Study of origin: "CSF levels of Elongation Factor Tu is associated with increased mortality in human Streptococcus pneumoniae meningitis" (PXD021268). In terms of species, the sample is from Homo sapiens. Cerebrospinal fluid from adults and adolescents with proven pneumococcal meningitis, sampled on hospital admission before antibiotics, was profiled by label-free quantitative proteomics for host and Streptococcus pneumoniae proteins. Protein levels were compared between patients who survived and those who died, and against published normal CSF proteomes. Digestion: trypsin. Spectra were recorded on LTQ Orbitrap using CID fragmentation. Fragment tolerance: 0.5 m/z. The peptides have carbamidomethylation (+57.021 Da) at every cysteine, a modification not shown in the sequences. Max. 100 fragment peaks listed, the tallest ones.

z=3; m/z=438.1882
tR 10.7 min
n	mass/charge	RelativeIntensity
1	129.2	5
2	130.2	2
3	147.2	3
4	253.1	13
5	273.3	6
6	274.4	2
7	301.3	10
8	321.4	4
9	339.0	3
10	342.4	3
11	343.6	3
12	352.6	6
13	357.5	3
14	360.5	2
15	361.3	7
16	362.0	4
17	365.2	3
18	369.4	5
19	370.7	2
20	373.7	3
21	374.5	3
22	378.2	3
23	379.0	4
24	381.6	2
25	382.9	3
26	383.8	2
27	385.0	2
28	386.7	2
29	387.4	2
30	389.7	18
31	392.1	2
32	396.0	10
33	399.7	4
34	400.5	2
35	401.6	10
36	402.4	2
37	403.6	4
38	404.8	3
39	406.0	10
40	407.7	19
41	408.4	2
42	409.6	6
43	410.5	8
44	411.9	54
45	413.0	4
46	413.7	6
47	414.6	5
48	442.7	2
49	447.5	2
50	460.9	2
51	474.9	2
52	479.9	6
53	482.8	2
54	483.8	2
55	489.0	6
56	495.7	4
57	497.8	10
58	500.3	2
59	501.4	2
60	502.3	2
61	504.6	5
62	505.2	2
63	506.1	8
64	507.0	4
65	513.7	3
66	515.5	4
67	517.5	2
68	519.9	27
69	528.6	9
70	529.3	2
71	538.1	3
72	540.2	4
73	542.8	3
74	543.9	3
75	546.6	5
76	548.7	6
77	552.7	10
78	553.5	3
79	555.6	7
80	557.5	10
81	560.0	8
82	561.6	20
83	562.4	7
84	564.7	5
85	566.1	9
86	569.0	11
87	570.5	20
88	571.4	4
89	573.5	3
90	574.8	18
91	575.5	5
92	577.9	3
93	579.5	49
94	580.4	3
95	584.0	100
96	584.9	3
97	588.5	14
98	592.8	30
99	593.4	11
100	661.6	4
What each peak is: 584.0 = b(10)++ | 411.9 = b(7)++ | 592.8 = y(10)++ | 519.9 = b(9)++ or y(9)-H2O++ | 574.8 = b(10)-H2O++ | 396.0 = y(7)++ or y(10)+++ | 528.6 = y(9)++
First choice: QQHQQGDESQK
Conf.: 40%
Observed mass: 1311.543 Da